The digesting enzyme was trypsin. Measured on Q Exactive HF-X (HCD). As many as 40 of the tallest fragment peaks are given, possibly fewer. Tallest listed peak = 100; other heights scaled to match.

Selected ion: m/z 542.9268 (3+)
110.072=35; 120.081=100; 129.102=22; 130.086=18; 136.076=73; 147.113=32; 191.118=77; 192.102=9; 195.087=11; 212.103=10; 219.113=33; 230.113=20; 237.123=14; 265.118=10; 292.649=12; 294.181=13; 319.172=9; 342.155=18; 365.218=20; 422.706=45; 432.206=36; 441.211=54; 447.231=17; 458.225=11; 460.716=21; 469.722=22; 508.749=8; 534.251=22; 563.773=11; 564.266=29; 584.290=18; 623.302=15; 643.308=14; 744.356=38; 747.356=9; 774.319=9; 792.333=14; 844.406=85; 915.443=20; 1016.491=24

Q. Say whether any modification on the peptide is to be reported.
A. No.

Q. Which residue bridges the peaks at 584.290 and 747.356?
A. The gap equals 163.066 and corresponds to tyrosine (Y), which has a residue mass of 163.063.

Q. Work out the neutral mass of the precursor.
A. Neutral mass: 1625.759 Da; formula: (m/z − 1.00728) × 3.

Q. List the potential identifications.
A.
  AFYTQTAPYHQGSR, probability 0.99

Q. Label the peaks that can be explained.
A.
mz,ion
319.172,y3
447.231,y4
584.290,y5
292.649,y5++
747.356,y6
844.406,y7
422.706,y7++
915.443,y8
458.225,y8++
1016.491,y9
508.749,y9++
623.302,y11++
219.113,b2
563.773,y10-H2O++
564.266,y10-NH3++
191.118,a2
212.103,int(TQ-H2O)
230.113,int(TQ)
237.123,int(YT-CO)
265.118,int(YT)
110.072,imm. H
120.081,imm. F
136.076,imm. Y

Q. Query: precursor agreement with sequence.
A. Error in ppm: -0.1 (calculated m/z 542.9268).